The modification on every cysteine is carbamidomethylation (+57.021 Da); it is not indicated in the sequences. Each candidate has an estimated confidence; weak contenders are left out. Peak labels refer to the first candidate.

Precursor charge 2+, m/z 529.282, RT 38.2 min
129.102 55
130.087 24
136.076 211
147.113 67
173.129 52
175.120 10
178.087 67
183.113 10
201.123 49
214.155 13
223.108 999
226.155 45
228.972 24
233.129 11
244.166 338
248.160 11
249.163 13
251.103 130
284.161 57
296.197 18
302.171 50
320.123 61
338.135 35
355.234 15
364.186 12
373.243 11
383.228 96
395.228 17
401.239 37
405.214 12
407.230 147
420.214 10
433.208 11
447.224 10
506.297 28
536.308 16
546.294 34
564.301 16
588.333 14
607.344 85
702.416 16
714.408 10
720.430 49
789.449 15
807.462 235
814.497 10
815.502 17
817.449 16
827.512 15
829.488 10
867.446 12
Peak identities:
y1 +K: 147.113
y2 +P: 244.166
y3 +Y: 407.230
y4 +V: 506.297
y5 +T: 607.344
y6 +L: 720.430
y7 +S: 807.462
b2 +SY: 251.103
b3 +S: 338.135
y1-H2O: 129.102
y1-NH3: 130.087
y2-H2O: 226.155
y6-H2O: 702.416
y7-H2O: 789.449
y7-H2O 2+: 395.228
b3-H2O: 320.123
b4-H2O: 433.208
a2: 223.108
internal SL-CO: 173.129
internal SL-H2O: 183.113
internal SL: 201.123
internal SLT-H2O: 284.161
internal SLT: 302.171
internal YSL: 364.186
internal SLTV: 401.239
immonium Y: 136.076
Top candidate: SYSLTVYPK - 99%
Formula: C50H76N10O15
Monoisotopic mass: 1056.5492 Da
Share of listed intensity explained: 85%
Bond coverage: 7 of 8
Neutral mass: 1056.549 Da

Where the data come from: Sample conditions: organism: Metallosphaera javensis and Candidatus Micrarchaeota ARM-1; material: whole cells; treatment: co-culture with symbiont ARM-1. The proteins were cleaved with trypsin. The measurements used Orbitrap Exploris 480 as the mass spectrometer and HCD for fragmentation.